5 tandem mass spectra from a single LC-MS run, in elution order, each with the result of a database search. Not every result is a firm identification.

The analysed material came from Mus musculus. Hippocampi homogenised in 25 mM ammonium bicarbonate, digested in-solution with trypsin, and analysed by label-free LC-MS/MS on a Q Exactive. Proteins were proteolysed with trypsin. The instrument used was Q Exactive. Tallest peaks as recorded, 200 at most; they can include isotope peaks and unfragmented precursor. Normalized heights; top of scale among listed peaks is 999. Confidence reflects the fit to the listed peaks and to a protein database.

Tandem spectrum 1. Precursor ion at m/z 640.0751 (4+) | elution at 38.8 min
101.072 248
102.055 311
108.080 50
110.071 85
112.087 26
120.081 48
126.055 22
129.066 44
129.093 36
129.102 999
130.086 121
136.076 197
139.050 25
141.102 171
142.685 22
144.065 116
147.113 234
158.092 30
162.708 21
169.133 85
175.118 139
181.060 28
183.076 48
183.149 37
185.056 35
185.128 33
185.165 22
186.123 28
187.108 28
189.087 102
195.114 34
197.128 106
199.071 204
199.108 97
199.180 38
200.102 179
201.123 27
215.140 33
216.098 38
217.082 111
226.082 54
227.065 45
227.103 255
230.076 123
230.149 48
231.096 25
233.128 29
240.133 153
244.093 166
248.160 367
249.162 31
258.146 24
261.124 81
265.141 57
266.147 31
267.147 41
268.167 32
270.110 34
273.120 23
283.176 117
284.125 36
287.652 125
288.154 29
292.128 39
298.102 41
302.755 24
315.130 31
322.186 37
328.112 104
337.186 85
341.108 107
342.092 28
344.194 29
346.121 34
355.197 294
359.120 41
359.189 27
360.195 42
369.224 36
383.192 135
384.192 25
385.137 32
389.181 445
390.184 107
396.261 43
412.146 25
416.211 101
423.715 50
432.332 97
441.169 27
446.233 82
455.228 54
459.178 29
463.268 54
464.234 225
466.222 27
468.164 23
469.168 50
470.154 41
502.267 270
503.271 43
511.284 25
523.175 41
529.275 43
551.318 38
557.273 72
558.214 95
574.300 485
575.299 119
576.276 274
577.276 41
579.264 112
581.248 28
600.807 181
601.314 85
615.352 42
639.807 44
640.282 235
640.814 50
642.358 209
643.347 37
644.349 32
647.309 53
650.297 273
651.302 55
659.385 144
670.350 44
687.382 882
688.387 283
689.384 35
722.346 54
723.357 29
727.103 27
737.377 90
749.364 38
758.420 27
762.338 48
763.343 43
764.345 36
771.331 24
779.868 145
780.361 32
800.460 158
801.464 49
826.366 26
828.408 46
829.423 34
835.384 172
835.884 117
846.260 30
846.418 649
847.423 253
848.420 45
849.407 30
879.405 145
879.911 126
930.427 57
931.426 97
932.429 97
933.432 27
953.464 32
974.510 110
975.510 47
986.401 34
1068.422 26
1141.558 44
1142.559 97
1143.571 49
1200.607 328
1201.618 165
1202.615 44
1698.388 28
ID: [Carbamidomethyl]-KPYQLIAQDNEPEKPVADSETK (0.65)
Peak annotations:
- y1-H2O+, 129.102
- b5+, 687.382
- y8+, 846.418
- b4+, 574.300
- int PYQ, 389.181
- y2+, 248.160
- y11+, 1200.607
- immonium E, 102.055
- int PEK, 355.197
- b5+ iso1, 688.387
- y6+, 650.297
- int PYQL, 502.267
- int EP, 227.103
- y8+ iso1, 847.423
- immonium Q, 101.072
- y1+, 147.113
- y4+, 464.234
- int SE-H2O, 199.071
- immonium Y, 136.076
- y11++, 600.807
- int AQ, 200.102
- y15-NH3++, 835.384
- int QD, 244.093
- y11+ iso1, 1201.618
- b6+, 800.460
- int EK-H2O, 240.133
- y14++, 779.868
- y16++, 879.405
- a5+, 659.385
- int PVAD, 383.192
- y16++ iso1, 879.911
- b4++, 287.652
- int DN, 230.076
- y1-NH3+, 130.086
- b4+ iso1, 575.299
- b2+, 283.176
- y15-NH3++ iso1, 835.884
- y5+, 579.264
- int SE, 217.082
- y9+, 974.510
- int PYQ iso1, 390.184
- int DNE-H2O, 341.108
- int PV, 197.128
- int SE-CO, 189.087
- int EP-CO, 199.108
- int PEK-H2O, 337.186
- y11++ iso1, 601.314
- int PV-CO, 169.133
- b3+, 446.233
- int PY, 261.124
- b4-NH3+, 557.273
- y6+ iso1, 651.302
- y13++, 722.346
- y8++, 423.715
- b6+ iso1, 801.464
- y2-H2O+, 230.149
- y9+ iso1, 975.510
- y8-H2O+, 828.408
- y8+ iso2, 848.420
- b5-NH3+, 670.350
- y11+ iso2, 1202.615
- int KPVA, 396.261
- int PYQL iso1, 503.271
- int PYQLI, 615.352
- int DNE, 359.120
- int YQ, 292.128
- int PEKPV, 551.318
- int QD-CO, 216.098
- y7+, 749.364
- b5+ iso2, 689.384
- int IA, 185.128
- int PVA, 268.167
- y2+ iso1, 249.162
- int AQD, 315.130
- b5++, 344.194
- int PY-CO, 233.128
- b4++ iso1, 288.154
- b1+, 186.123
- y3-H2O+, 359.189
- int ET, 231.096
- int PVAD iso1, 384.192
- int EK, 258.146

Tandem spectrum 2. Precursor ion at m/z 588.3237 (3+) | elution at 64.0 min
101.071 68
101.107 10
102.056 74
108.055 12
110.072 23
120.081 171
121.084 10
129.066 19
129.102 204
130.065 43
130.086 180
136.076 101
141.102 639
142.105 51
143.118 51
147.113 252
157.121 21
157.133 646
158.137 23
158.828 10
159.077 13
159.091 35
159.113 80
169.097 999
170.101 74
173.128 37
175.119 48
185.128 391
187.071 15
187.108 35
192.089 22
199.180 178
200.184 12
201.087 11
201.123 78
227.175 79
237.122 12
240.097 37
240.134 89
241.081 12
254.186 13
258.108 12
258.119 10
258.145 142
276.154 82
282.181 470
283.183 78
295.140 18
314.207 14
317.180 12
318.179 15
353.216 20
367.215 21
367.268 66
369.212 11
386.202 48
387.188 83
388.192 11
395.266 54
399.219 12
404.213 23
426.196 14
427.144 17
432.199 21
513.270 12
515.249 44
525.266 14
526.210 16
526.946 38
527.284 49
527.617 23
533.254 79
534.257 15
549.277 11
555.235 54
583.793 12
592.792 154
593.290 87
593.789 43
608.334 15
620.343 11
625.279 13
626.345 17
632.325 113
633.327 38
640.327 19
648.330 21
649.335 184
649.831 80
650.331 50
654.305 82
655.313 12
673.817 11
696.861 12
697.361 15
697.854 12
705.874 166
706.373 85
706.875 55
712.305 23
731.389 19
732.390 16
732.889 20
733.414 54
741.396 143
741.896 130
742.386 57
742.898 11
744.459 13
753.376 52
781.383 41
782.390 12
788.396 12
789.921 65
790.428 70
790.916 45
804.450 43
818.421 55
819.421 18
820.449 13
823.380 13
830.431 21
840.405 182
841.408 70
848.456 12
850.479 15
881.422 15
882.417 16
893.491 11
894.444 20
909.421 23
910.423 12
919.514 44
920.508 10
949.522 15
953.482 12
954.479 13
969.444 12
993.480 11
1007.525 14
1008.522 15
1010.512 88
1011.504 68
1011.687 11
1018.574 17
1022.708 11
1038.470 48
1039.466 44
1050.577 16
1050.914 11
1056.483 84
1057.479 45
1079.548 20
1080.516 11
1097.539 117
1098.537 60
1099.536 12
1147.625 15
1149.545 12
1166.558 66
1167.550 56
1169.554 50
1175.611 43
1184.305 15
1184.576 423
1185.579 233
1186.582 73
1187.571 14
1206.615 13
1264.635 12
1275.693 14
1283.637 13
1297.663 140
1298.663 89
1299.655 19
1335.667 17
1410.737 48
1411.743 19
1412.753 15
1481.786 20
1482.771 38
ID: IAPALISSGISVVEQEK, carrying a sodium ion in place of a proton (+21.982 Da) at an undetermined site (0.90)
Peak annotations:
- int AP, 169.097
- a2+, 157.133
- int AP-CO, 141.102
- b3+, 282.181
- y11+, 1184.576
- b2+, 185.128
- y1+, 147.113
- y11+ iso1, 1185.579
- y1-H2O+, 129.102
- y12++, 649.335
- y7+, 840.405
- y1-NH3+, 130.086
- int LI-CO, 199.180
- y13++, 705.874
- y11++, 592.792
- y14++, 741.396
- y2-H2O+, 258.145
- y12+, 1297.663
- y14++ iso1, 741.896
- y10+, 1097.539
- y12+ iso1, 1298.663
- int APA, 240.134
- y9+, 1010.512
- y11++ iso1, 593.290
- y13++ iso1, 706.373
- y3-NH3+, 387.188
- y5+, 654.305
- y2+, 276.154
- int SV-CO, 159.113
- y12++ iso1, 649.831
- int LI, 227.175
- int IS, 201.123
- b3+ iso1, 283.183
- immonium E, 102.056
- int AP iso1, 170.101
- y11+ iso2, 1186.582
- y7+ iso1, 841.408
- y15++ iso1, 790.428
- immonium Q, 101.071
- y11-H2O+, 1166.558
- y15++, 789.921
- y10+ iso1, 1098.537
- y13++ iso2, 706.875
- int PALI, 395.266
- y4+, 555.235
- y6+, 753.376
- int AP-CO iso1, 142.105
- y12++ iso2, 650.331
- y15+++ iso1, 527.284
- y13+, 1410.737
- y3-H2O+, 386.202
- y11++ iso2, 593.789
- y15+++, 526.946
- int IS-CO, 173.128
- int QE-H2O, 240.097
- int SV, 187.108
- a2+ iso1, 158.137
- y3+, 404.213
- y15+++ iso2, 527.617
- b4+, 353.216
- y10-H2O+, 1079.548
- y14+, 1481.786
- y14-NH3++, 732.889
- y13+ iso1, 1411.743
- y12-H2O++, 640.327
- y13+ iso2, 1412.753
- y13-NH3++, 697.361
- int LIS, 314.207
- y8+ iso1, 954.479
- a3+, 254.186
- y7-NH3+, 823.380
- int LI-CO iso1, 200.184
- y8+, 953.482
- y13-H2O++, 696.861
- y11-H2O++, 583.793
- int QE, 258.108
- y5+ iso1, 655.313
- y10+ iso2, 1099.536
- y10-NH3+, 1080.516
- y10++, 549.277
- y3-NH3+ iso1, 388.192
- y9-NH3+, 993.480
- immonium K, 101.107

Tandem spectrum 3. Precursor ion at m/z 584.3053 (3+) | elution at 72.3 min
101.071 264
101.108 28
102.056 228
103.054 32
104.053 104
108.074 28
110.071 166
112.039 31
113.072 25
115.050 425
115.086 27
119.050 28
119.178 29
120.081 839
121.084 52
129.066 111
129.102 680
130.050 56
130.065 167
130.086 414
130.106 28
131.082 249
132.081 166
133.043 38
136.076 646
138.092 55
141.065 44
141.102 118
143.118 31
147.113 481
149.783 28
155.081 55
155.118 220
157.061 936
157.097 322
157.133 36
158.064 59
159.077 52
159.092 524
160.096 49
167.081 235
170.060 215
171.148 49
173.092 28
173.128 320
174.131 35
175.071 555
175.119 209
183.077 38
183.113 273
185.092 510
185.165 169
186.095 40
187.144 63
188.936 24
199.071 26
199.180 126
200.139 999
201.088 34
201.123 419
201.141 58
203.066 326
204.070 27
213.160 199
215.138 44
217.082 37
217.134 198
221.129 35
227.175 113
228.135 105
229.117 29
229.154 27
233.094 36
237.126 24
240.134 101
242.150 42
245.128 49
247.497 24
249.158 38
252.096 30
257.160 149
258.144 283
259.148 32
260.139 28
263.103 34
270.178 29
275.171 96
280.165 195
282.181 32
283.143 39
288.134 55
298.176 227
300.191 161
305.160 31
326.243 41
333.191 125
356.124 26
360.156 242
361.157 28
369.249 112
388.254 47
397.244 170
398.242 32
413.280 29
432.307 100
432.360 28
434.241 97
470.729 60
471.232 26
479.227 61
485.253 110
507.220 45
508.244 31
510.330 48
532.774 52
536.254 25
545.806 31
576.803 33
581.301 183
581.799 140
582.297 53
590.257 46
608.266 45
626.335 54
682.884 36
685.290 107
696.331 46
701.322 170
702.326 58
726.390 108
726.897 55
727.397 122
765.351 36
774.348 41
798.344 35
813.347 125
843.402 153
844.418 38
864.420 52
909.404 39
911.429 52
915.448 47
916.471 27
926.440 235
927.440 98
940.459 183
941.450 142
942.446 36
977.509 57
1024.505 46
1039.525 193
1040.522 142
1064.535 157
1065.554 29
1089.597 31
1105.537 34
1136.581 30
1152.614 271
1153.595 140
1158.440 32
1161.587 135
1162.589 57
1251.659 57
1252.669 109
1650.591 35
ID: SDPSIVLLLQC[Carbamidomethyl]DIQK, carrying a sodium ion in place of a proton (+21.982 Da) at an undetermined site (0.90)
Peak annotations:
- y1-H2O+, 129.102
- a2+, 175.071
- y1+, 147.113
- y1-NH3+, 130.086
- b2+, 203.066
- y2-NH3+, 258.144
- y9+, 1152.614
- immonium Q, 101.071
- y7+, 926.440
- y8+, 1039.525
- b6-H2O+, 581.301
- y2-H2O+, 257.160
- y8+ iso1, 1040.522
- y6+, 813.347
- y12++, 726.390
- y5+, 685.290
- y7+ iso1, 927.440
- y2+, 275.171
- y10+, 1251.659
- y2++, 138.092
- y12++ iso1, 726.897
- y10++, 626.335
- y3+, 388.254
- y7-NH3+, 909.404
- immonium C(cam), 133.043
- y11++, 682.884
- y9++, 576.803
- y2-NH3+ iso1, 259.148
- y4-NH3+, 508.244
- immonium K, 101.108
- b2+ iso1, 204.070

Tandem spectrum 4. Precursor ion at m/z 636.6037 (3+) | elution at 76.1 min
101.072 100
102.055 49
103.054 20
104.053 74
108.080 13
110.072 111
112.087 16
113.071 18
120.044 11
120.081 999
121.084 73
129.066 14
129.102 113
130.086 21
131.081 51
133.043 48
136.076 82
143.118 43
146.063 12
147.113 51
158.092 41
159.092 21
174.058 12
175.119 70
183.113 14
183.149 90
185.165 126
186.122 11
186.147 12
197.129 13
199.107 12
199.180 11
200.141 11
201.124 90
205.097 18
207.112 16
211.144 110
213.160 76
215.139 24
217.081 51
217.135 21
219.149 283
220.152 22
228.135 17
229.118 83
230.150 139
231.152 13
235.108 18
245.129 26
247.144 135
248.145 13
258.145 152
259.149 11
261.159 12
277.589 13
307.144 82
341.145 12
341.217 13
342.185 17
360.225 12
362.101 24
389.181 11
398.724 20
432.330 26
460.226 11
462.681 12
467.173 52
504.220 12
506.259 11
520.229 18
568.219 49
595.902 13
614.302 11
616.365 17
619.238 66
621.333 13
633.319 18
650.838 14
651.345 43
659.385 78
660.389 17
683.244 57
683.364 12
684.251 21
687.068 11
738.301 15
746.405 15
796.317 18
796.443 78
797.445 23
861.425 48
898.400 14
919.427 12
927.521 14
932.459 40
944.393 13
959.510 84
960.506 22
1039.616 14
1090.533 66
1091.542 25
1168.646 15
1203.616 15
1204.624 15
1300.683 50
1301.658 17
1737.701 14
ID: [Carbamidomethyl]-TVMDDFAQFLDTC[Carbamidomethyl]C[Carbamidomethyl]K (0.55); else TVM[Carbamidomethyl]DDFAQFLDTC[Carbamidomethyl]C[Carbamidomethyl]K (0.15)
Peak annotations, assuming the first:
- immonium F, 120.081
- b2+, 258.145
- a2+, 230.150
- y1-H2O+, 129.102
- immonium Q, 101.072
- y2+, 307.144
- immonium M, 104.053
- immonium F iso1, 121.084
- b5+, 619.238
- y5+, 683.244
- y3+, 467.173
- a1+, 131.081
- y1+, 147.113
- y4+, 568.219
- immonium C(cam), 133.043
- int MDD, 362.101
- y5+ iso1, 684.251
- y1-NH3+, 130.086
- y6+, 796.317
- a2+ iso1, 231.152
- b4+, 504.220
- b2+ iso1, 259.149
- b3+, 389.181

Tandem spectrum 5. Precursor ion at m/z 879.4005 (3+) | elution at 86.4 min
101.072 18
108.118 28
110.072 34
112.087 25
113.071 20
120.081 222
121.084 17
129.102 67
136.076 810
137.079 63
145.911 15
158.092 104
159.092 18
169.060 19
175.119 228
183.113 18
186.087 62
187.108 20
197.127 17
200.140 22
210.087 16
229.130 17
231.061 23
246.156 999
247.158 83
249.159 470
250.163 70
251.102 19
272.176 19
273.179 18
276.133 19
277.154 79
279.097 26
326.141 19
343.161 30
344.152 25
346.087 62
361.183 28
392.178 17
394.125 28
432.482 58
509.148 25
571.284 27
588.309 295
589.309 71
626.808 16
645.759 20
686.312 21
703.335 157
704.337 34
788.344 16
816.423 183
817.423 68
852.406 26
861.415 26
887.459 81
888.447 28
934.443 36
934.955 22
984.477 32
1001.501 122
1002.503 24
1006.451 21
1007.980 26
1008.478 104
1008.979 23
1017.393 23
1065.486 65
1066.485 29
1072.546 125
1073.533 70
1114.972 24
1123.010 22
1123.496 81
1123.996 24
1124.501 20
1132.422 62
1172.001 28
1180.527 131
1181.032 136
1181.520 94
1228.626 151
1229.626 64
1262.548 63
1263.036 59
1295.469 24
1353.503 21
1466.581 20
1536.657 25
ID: IYDDDFFQNLDGVANALDNIDAR with a sodium ion in place of a proton (+21.982 Da) (unlocalised) (0.90)
Peak annotations:
- y2+, 246.156
- immonium Y, 136.076
- a2+, 249.159
- y5+, 588.309
- y1+, 175.119
- immonium F, 120.081
- y7+, 816.423
- y6+, 703.335
- y12+, 1228.626
- y21++ iso1, 1181.032
- y21++, 1180.527
- y10+, 1072.546
- y9+, 1001.501
- y1-NH3+, 158.092
- y2+ iso1, 247.158
- y8+, 887.459
- b2+, 277.154
- y5+ iso1, 589.309
- a2+ iso1, 250.163
- y7+ iso1, 817.423
- y19++, 1065.486
- y12+ iso1, 1229.626
- immonium Y iso1, 137.079
- int DDD, 346.087
- int AN, 186.087
- y17++, 934.443
- y6+ iso1, 704.337
- y9-NH3+, 984.477
- y6-H2O++, 343.161
- y3+, 361.183
- y21-NH3++, 1172.001
- int YDD, 394.125
- y5-NH3+, 571.284
- y18++, 1007.980
- int YD, 279.097
- y16-NH3++, 852.406
- int YDDD, 509.148
- immonium R-NH3, 112.087
- y3-NH3+, 344.152
- y9+ iso1, 1002.503
- int DD, 231.061
- y20++, 1123.010
- y6-NH3+, 686.312
- int YD-CO, 251.102
- int FQ, 276.133
- immonium Q, 101.072
- immonium F iso1, 121.084
- y2-NH3+, 229.130
- b3+, 392.178